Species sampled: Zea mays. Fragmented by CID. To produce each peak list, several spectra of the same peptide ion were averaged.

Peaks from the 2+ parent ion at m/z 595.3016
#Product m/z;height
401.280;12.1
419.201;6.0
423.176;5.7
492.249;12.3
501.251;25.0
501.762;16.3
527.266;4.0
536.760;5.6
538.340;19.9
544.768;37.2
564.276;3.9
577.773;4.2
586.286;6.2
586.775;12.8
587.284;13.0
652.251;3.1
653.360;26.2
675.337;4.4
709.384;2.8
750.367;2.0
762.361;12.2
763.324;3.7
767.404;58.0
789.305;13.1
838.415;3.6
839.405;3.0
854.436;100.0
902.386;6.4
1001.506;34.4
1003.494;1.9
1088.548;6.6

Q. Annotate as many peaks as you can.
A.
y3 +LLR 401.28
y4 +H 538.34
y5 +D 653.36
y6 +N 767.40
y7 +S 854.44
y8 +F 1001.51
y8++ 501.25
y9 +S 1088.55
y9++ 544.77
b4 423.18
b6 +ND 652.25
b7 +H 789.31
b8 +L 902.39
y6-NH3 750.37
y7-NH3++ 419.20
y8-H2O++ 492.25
precursor-H2O++ 586.29
precursor-NH3++ 586.78
y8++ iso1 501.76
precursor-NH3++ iso1 587.28

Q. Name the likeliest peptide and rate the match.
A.
  TSFSNDHLLR (prob. 0.99)

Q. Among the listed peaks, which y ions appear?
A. y3, y4, y5, y6, y7, y8 and y9.

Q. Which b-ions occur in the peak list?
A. b4, b6, b7 and b8.

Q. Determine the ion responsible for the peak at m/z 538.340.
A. Peak m/z 538.340 -> y4: the last 4 residues (HLLR), charge 1+.